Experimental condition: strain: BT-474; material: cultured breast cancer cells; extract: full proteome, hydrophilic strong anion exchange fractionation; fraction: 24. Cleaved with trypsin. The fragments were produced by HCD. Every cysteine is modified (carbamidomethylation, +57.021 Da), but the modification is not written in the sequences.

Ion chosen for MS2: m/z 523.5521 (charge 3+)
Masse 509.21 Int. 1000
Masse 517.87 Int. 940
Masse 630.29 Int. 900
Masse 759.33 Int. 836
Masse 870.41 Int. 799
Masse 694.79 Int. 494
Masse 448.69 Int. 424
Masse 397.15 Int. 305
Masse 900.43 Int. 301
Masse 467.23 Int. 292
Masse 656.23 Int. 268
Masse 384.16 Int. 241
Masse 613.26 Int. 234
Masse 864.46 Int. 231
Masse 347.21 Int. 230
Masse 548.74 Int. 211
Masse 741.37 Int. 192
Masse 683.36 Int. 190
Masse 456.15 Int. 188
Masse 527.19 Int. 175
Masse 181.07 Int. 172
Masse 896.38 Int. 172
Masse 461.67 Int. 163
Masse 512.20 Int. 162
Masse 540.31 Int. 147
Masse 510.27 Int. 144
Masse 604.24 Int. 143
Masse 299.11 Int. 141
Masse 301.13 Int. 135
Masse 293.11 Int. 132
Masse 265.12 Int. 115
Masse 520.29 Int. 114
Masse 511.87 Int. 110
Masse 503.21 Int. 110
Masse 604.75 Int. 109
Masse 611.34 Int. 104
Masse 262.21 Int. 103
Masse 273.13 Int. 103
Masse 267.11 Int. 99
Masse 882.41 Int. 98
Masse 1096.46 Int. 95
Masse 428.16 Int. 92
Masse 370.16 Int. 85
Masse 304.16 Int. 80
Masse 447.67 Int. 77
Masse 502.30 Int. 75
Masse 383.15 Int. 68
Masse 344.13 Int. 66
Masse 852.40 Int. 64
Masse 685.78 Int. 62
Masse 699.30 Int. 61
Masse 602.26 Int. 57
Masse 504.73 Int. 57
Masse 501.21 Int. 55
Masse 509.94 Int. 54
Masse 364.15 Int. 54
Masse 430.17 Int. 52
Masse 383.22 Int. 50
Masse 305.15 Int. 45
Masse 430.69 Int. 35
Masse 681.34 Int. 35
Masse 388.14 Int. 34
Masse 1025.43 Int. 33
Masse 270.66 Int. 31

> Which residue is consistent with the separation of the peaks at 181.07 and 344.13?
The spacing comes out at 163.06. That corresponds to tyrosine (Y), residue mass 163.06.

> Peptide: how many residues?
Length: 11 residues.

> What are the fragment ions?
b1 (181.07); internal YE-CO (265.12); internal EH (267.11); internal YE (293.11); y2 (304.16); b2 (344.13); internal YEA (364.15); internal HEY (430.17); y6++ (448.69); y3 (467.23); p-NH3+++ (517.87); y8++ (548.74); y9++ (613.26); y4 (630.29); y10-H2O++ (685.78); y10++ (694.79); y5 (759.33); y6 (896.38); y7 (1025.43); y8 (1096.46)

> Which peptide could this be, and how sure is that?
[Carbamyl]-HYEAEHEYYER (99%)

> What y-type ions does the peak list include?
y2, y3, y4, y5, y6, y7, y8, y9 and y10.

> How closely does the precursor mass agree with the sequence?
The theoretical m/z is 523.5515, which gives an error of +1.1 ppm.